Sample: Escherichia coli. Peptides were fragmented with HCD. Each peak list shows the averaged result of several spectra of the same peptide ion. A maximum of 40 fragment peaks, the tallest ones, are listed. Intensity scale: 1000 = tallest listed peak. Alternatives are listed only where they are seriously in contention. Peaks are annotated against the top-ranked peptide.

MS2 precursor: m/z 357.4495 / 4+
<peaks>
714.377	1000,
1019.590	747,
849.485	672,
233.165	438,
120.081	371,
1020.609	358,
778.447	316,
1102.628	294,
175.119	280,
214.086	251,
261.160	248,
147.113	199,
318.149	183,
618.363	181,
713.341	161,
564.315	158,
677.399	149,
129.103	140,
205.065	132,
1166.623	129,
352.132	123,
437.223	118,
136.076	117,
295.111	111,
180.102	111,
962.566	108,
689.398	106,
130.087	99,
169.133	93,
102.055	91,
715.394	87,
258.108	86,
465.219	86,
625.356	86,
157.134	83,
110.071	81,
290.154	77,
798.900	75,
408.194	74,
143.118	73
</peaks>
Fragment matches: 175.119 y1 +R; 564.315 y4 +FLE; 677.399 y5 +I; 778.447 y6 +T; 849.485 y7 +A; 962.566 y8 +L; 1019.590 y9 +G; 1166.623 y10 +M(ox); 261.160 b2 +IF; 408.194 b3 +M(ox); 465.219 b4 +G; 1102.628 y10-CH4SO; 233.165 a2; 437.223 a4; 205.065 M(ox)G internal; 295.111 FM(ox) internal; 318.149 M(ox)GL internal; 352.132 FM(ox)G internal; 102.055 imm. E; 120.081 imm. F; 1020.609 y9 M+1
Plausible peptides:
1. IFM(ox)GLATIFLER - 0.99
Elemental formula: C67H107N15O17S; Monoisotopic mass: 1425.7690 Da; Backbone bonds with an ion: 8 of 11; Source protein: Succinate--CoA ligase [ADP-forming] subunit beta (sucC, P0A836); Protein positions: 180-191; Organism: Escherichia coli; Order not shown by the fragments: I1-F2, F9-E11